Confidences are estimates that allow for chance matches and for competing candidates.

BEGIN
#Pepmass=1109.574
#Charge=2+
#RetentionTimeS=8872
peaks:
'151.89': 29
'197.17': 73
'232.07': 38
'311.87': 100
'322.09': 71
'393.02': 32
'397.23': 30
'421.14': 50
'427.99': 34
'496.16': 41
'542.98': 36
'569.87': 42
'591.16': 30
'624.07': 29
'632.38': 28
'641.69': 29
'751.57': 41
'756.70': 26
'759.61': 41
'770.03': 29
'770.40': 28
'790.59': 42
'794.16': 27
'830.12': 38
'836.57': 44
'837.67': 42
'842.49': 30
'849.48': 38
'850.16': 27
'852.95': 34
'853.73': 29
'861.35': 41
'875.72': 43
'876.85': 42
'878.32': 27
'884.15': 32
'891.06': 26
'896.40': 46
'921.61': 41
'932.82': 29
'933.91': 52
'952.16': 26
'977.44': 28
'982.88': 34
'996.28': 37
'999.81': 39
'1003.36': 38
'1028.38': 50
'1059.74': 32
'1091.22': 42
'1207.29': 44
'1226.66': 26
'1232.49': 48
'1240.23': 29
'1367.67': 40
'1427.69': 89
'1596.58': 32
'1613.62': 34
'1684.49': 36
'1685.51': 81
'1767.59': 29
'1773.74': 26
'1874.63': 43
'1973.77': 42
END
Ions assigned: 836.57 (y(8)), 1613.62 (y(14)), 1684.49 (y(15)), 322.09 (b(3)), 421.14 (b(4)), 849.48 (b(8)), 1226.66 (b(11)), 756.70 (b(13)^2), 830.12 (b(14)^2), 197.17 (a(2))
Shortlist:
1. [-17.0265]-QIPVIADEYVDREFGTGVVK (fairly high, 90%)
Intensity explained: 17%
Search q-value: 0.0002
From protein: Valine--tRNA ligase (valS, Q0K841)
Protein positions: 263-282
Measured neutral mass: 2217.133 Da
Order not shown by the fragments: Q1-P3, D7-E8, Y9-D11, G15-K20

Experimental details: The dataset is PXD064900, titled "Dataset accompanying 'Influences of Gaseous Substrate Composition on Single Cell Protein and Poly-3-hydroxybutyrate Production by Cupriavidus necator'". The sample under study is from Cupriavidus necator H16. Conditions of this sample: strain: H16 (ATCC 17699); material: cell pellet; medium: defined minimal medium DSM 55 modified. Proteins were digested with trypsin. MS used: Orbitrap Fusion Lumos. Fragment masses are of low resolution, good to about 0.5 m/z.